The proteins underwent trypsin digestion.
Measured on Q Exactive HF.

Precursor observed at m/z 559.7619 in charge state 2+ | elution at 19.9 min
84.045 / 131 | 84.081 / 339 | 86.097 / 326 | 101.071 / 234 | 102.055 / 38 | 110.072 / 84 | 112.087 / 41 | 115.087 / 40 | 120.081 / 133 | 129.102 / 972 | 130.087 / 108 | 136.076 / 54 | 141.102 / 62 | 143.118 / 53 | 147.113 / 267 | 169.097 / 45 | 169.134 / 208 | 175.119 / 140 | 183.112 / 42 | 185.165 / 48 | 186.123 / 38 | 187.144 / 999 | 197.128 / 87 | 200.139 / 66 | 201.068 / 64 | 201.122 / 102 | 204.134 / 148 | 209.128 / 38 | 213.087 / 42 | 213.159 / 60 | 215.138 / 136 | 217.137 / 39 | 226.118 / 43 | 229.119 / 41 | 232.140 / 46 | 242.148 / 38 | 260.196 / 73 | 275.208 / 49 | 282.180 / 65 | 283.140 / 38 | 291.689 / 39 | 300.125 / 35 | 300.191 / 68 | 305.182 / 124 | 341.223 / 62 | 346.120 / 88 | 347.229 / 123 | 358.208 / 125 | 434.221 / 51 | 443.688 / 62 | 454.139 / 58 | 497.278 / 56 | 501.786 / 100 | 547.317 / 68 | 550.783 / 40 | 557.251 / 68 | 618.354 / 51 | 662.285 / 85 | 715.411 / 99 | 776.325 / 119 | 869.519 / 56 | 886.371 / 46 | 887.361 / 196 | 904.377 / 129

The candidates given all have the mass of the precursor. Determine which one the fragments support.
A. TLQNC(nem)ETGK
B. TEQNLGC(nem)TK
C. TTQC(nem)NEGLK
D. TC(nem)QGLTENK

Choose A, TLQNC(nem)ETGK.

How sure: very high
Peak annotations:
84.045	immonium E-H2O
84.081	immonium K-NH3
86.097	immonium L/I
101.071	immonium Q
102.055	immonium E
129.102	y1-H2O+
130.087	y1-NH3+
147.113	y1+
186.123	y2-H2O+
187.144	a2+
197.128	b2-H2O+
204.134	y2+
215.138	b2+
305.182	y3+
434.221	y4+
443.688	y7-H2O++
662.285	y5+
776.325	y6+
886.371	y7-H2O+
887.361	y7-NH3+
904.377	y7+